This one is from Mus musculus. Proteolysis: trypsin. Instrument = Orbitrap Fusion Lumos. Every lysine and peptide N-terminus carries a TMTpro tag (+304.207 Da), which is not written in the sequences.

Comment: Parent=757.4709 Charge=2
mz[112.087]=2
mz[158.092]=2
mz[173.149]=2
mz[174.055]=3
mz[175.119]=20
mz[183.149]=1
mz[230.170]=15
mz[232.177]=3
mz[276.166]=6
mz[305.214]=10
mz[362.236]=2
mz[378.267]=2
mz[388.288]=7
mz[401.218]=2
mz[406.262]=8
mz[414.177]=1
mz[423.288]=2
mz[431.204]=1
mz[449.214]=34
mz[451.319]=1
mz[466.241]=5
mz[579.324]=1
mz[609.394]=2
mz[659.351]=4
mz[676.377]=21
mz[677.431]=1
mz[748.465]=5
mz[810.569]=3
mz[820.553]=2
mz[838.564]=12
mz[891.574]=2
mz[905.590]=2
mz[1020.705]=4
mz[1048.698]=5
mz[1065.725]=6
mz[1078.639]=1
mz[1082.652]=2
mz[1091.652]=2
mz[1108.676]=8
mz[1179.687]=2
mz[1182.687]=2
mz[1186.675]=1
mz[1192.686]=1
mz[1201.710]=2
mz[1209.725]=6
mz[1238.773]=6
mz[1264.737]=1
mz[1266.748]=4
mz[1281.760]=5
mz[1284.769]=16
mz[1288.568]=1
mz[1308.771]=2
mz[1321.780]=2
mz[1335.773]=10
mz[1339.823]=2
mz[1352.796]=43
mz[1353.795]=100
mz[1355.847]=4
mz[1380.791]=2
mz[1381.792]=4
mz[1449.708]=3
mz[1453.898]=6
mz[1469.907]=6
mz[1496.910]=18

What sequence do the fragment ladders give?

The precursor has m/z 757.4709 and charge 2+, which gives a neutral mass of 1512.927 Da.

The y-ion series, read from the C-terminus, with a start of 19.018 (water plus a proton):
y1 175.119: +156.101 = R
y2 276.166: +101.047 = T
y3 466.241: +190.075 = W(+3.99)
y4 579.324: +113.083 = L/I
y5 676.377: +97.053 = P
y6 1108.676: +432.299 = K(+304.21)
From the final y ion to the full peptide (MH+): 405.26 = T with the terminal +304.21

b ladder as read from the N-terminus, with a proton (1.007) as the base:
b1 406.262: +405.255 = T with the terminal +304.21
b2 838.564: +432.302 = K(+304.21)
b4 1048.698: +210.134 = a gap, perhaps L/I + P
b5 1238.773: +190.075 = W(+3.99)
b6 1339.823: +101.050 = T
The gap from the last b ion to the whole peptide (MH+, less water) is 156.10, which corresponds to R

This spectrum was matched to TKPIW[+3.9949]TR, which has a computed mass of 1512.927 Da. The mass differences alone cannot distinguish L from I.

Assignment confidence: probable
Ions assigned: 175.119 is y(1) | 276.166 is y(2) | 466.241 is y(3) | 579.324 is y(4) | 676.377 is y(5) | 1108.676 is y(6) | 406.262 is b(1) | 838.564 is b(2) | 1048.698 is b(4) | 1238.773 is b(5) | 1339.823 is b(6) | 158.092 is y(1)-NH3 | 449.214 is y(3)-NH3 | 659.351 is y(5)-NH3 | 1091.652 is y(6)-NH3 | 820.553 is b(2)-H2O | 378.267 is a(1) | 810.569 is a(2) | 1020.705 is a(4) | 748.465 is precursor-H2O 2+ | 401.218 is internal PIW[+3.9949] | 112.087 is immonium R-NH3 | 305.214 is intact tag